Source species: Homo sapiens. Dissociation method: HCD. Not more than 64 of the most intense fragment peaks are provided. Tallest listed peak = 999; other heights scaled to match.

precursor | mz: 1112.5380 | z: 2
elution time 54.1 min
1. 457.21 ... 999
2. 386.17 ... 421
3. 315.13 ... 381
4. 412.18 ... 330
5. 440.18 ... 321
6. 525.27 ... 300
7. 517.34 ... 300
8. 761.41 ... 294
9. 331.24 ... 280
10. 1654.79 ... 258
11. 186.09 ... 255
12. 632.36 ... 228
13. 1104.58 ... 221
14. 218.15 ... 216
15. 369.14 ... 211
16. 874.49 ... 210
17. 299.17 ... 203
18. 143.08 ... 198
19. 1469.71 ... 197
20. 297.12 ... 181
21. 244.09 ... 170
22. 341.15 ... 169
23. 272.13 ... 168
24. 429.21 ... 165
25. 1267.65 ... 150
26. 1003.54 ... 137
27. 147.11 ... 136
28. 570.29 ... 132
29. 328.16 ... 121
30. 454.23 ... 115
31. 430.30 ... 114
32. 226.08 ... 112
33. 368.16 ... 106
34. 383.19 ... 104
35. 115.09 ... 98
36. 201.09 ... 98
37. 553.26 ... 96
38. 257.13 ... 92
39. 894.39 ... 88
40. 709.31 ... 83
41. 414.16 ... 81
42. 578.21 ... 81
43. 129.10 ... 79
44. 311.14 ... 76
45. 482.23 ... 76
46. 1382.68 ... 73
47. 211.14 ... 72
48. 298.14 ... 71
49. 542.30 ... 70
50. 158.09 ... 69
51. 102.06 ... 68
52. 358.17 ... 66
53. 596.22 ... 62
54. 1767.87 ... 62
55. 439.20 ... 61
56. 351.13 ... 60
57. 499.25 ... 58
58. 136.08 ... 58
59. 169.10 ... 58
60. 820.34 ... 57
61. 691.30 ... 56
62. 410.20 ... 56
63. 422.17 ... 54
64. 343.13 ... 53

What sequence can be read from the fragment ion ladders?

For precursor m/z 1112.5380 and charge 2+: neutral mass 2223.061 Da.

y ions read from the C-terminal end; the starting point is water plus a proton (19.018):
y1 147.11: +128.09 = K
y2 218.15: +71.04 = A
y3 331.24: +113.09 = L/I
y4 430.30: +99.06 = V
y5 517.34: +87.04 = S
y6 632.36: +115.02 = D
y7 761.41: +129.05 = E
y8 874.49: +113.08 = L/I
y9 1003.54: +129.05 = E
y10 1104.58: +101.04 = T
y11 1267.65: +163.07 = Y
y12 1382.68: +115.03 = D
y13 1469.71: +87.03 = S
y15 1654.79: +185.08 = maybe A + N, or G + Q; order not shown
y16 1767.87: +113.08 = L/I
From the last y ion up to MH+: 456.20 = residues left unassigned

b ladder (N-terminus first), start = proton (1.007):
b2 143.08: +142.07 = a mass that would fit A + A
b3 272.13: +129.05 = E
b4 386.17: +114.04 = N
b5 457.21: +71.04 = A
b6 570.29: +113.08 = L/I

Reading, N- to C-terminus: (142.07 Da)ENAL(185.08 Da)SDYTELEDSVLAK (unresolved stretches are given as masses). Read L as L or I.

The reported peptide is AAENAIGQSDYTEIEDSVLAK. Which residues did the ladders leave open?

142.07 Da is AA, whose residues add up to 142.074.
185.08 Da is GQ, whose residues add up to 185.080.
Whole peptide: calculated 2223.054 Da, measured 2223.061.

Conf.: 99%
Fragment assignments: Imm-E at 102.06, a2 at 115.09, y1-H2O at 129.10, Imm-Y at 136.08, b2 at 143.08, y1 at 147.11, int NA-CO at 158.09, int NA at 186.09, int AE at 201.09, y2 at 218.15, int EN-H2O at 226.08, int EN at 244.09, b3 at 272.13, int AEN-H2O at 297.12, int NAI at 299.17, int AEN at 315.13, y3 at 331.24, a4 at 358.17, b4-H2O at 368.16, b4-NH3 at 369.14, b4 at 386.17, a5 at 429.21, y4 at 430.30, b5-H2O at 439.20, b5-NH3 at 440.18, b5 at 457.21, y5 at 517.34, a6 at 542.30, b6-NH3 at 553.26, b6 at 570.29, y6 at 632.36, y7 at 761.41, y8 at 874.49, y9 at 1003.54, y10 at 1104.58, y11 at 1267.65, y12 at 1382.68, y13 at 1469.71, y15 at 1654.79, y16 at 1767.87